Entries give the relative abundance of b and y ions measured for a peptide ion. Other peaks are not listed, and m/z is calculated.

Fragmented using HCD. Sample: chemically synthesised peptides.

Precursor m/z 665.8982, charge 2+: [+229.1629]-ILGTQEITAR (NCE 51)
175.119 100 y1
246.156 23 y2
343.254 93 b1
347.204 12 y3
456.338 46 b2
460.288 19 y4
513.360 52 b3
589.330 4 y5
614.407 32 b4
717.389 3 y6
742.466 19 b5
871.509 9 b6
875.458 4 y8
988.542 3 y9

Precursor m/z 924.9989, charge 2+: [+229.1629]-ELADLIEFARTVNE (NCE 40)
148.060 3 y1
262.103 10 y2
359.213 84 b1
472.297 28 b2
543.334 17 b3
618.321 6 y5
658.361 100 b4
689.358 9 y6
694.393 7 b10(2+)
771.445 56 b5
836.426 22 y7
851.472 3 b13(2+)
884.529 24 b6
965.469 11 y8
1013.572 28 b7
1078.553 8 y9
1160.640 7 b8
1191.637 33 y10
1231.677 3 b9
1306.664 6 y11
1377.701 6 y12
1490.785 6 y13

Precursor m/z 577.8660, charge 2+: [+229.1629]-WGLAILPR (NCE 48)
175.119 86 y1
272.172 77 y2
385.256 12 y3
416.250 19 b1
473.271 48 b2
569.377 6 y5
586.355 80 b3
657.392 100 b4
682.461 2 y6
739.482 13 y7
770.476 18 b5
883.560 1 b6

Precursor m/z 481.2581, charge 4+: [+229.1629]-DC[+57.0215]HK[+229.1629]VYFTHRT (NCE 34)
120.066 2 y1
207.116 3 y3(2+)
257.640 3 y4(2+)
276.167 3 y2
321.647 62 b3(2+)
331.174 2 y5(2+)
333.853 100 b4(3+)
345.197 36 b1
366.876 50 b5(3+)
412.706 4 y6(2+)
413.226 19 y3
421.230 10 b6(3+)
470.253 5 b7(3+)
473.268 3 y9(3+)
500.276 54 b4(2+)
505.228 23 b2
514.273 32 y4
526.612 2 y10(3+)
549.810 18 b5(2+)
631.342 8 b6(2+)
640.869 17 y8(2+)
642.287 2 b3
661.342 43 y5
704.876 3 b7(2+)
824.405 40 y6
923.473 14 y7